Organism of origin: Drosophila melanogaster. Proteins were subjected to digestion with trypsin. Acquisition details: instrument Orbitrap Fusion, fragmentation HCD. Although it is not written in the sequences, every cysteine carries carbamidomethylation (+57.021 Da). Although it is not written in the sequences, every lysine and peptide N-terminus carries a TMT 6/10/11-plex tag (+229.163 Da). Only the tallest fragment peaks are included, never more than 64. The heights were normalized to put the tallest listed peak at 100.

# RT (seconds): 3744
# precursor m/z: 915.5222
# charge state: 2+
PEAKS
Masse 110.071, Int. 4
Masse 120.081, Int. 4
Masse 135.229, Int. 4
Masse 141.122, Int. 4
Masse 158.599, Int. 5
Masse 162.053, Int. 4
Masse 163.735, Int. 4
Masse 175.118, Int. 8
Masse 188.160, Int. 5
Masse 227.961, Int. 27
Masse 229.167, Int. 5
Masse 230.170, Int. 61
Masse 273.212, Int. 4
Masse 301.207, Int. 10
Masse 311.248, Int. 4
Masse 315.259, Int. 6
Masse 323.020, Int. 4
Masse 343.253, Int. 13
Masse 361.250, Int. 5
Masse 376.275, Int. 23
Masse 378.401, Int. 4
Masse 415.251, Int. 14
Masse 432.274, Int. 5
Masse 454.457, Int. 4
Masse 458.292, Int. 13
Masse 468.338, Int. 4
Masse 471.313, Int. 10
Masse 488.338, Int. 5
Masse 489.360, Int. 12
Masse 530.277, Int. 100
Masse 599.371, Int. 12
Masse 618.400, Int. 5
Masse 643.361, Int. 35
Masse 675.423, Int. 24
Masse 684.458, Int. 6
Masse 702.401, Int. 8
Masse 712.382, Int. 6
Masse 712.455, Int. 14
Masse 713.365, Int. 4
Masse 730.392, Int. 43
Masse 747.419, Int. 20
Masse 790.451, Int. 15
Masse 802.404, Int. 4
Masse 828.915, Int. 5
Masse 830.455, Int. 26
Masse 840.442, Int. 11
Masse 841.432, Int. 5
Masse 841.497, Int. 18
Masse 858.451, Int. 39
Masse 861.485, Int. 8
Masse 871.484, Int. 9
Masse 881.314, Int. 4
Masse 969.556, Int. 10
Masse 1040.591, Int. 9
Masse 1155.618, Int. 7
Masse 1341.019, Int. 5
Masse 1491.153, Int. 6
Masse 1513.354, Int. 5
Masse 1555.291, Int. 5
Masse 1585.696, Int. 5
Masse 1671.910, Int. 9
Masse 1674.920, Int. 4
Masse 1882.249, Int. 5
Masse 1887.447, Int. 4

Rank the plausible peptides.
LQQLEQAN[+0.9840]GELK
Certainty: near certain, 99%
Competing matches: none

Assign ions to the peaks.
230.170 (whole tag) | 675.423 (y4) | 376.275 (y1) | 841.497 (b5) | 790.451 (y5) | 712.455 (b4) | 343.253 (b1) | 599.371 (b3) | 489.360 (y2) | 969.556 (b6) | 471.313 (b2) | 1040.591 (b7) | 861.485 (y6) | 1155.618 (b8) | 684.458 (a4) | 315.259 (a1) | 618.400 (y3)

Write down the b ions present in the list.
b1, b2, b3, b4, b5, b6, b7 and b8.